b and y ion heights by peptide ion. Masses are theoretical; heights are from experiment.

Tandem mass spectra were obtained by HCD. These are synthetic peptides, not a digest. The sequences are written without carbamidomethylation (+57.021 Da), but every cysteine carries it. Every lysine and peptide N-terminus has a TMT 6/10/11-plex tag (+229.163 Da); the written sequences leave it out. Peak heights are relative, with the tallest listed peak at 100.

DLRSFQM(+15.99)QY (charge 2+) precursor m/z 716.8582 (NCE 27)
182.0812	11	y1
310.1397	25	y2
345.1971	100	b1
457.1751	12	y3
458.2812	14	b2
488.7743	37	b6(2+)
562.2920	28	b7(2+)
614.3823	15	b3
626.3213	96	b8(2+)
701.4144	14	b4
848.4828	12	b5
976.5413	30	b6
1088.5193	65	y8
1123.5768	15	b7

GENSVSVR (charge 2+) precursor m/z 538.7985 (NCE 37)
175.1190	100	y1
274.1874	8	y2
361.2194	7	y3
416.2343	18	b2
530.2772	30	b3
617.3092	48	b4
661.3628	17	y6
716.3776	30	b5
803.4097	53	b6

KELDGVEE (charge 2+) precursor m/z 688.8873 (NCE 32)
148.0604	2	y1
277.1030	2	y2
472.7945	100	b4(2+)
501.3052	34	b5(2+)
550.8394	33	b6(2+)
587.4281	3	b1
615.3607	39	b7(2+)
716.4707	2	b2
944.5817	3	b4
1001.6031	3	b5
1100.6716	2	b6

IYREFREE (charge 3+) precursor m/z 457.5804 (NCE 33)
148.0604	12	y1
331.7130	33	b3(2+)
343.2543	100	b1
396.2343	20	b4(2+)
433.2041	11	y3
469.7685	22	b5(2+)
506.3176	24	b2
514.7434	16	y7(2+)
580.2725	38	y4
709.3151	33	y5